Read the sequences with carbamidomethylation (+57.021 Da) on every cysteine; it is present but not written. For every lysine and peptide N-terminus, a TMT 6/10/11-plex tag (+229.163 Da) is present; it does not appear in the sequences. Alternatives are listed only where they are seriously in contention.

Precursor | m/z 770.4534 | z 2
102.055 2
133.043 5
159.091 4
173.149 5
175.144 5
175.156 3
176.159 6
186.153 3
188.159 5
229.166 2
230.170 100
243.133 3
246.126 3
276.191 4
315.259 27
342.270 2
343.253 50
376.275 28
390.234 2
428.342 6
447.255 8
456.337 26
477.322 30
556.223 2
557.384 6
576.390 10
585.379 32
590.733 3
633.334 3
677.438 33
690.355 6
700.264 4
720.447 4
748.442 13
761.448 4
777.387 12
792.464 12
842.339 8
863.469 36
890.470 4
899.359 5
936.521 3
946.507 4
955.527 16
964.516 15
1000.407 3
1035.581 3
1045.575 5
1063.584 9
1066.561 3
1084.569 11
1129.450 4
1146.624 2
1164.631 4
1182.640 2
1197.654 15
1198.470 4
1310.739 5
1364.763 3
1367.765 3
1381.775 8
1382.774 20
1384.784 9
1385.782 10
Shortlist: {"LLEYDTVTK": "99%"}
Modified residues: only the fixed ones
Formula: C65[13C]8H120N12[15N]2O21
Calculated monoisotopic mass: 1538.8962 Da
Mass error: -2.5 ppm
Bond coverage: 8 of 8
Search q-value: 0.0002
Protein: Adipocyte plasma membrane-associated protein (Apmap, Q9D7N9)
Location: 238-246
Protein's organism: Mus musculus
Ions assigned: tag ion = 230.170 | b1 = 343.253 | b5 = 863.469 | y4 = 677.438 | b3 = 585.379 | y2 = 477.322 | y1 = 376.275 | a1 = 315.259 | b2 = 456.337 | y6 = 955.527 | y8 = 1197.654 | b6 = 964.516 | b4 = 748.442 | y5 = 792.464 | y7 = 1084.569 | y3 = 576.390 | b7 = 1063.584 | a3 = 557.384 | a2 = 428.342 | b7-H2O = 1045.575 | b8 = 1164.631 | parent-H2O^2+ = 761.448 | b6-H2O = 946.507 | a4 = 720.447 | internal LE = 243.133 | y7-H2O = 1066.561 | a6 = 936.521 | immonium E = 102.055 | b8-H2O = 1146.624

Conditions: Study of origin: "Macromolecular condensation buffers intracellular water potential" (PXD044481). Source organism: Mus musculus. Sample details: material: primary lung fibroblasts; tmt channels: control, hypoosmotic, hyperosmotic, low temperature, high temperature (duplicates) mixed in one run. Proteins were subjected to digestion with trypsin. The fragmentation method was HCD, and the measurements were made on Q Exactive.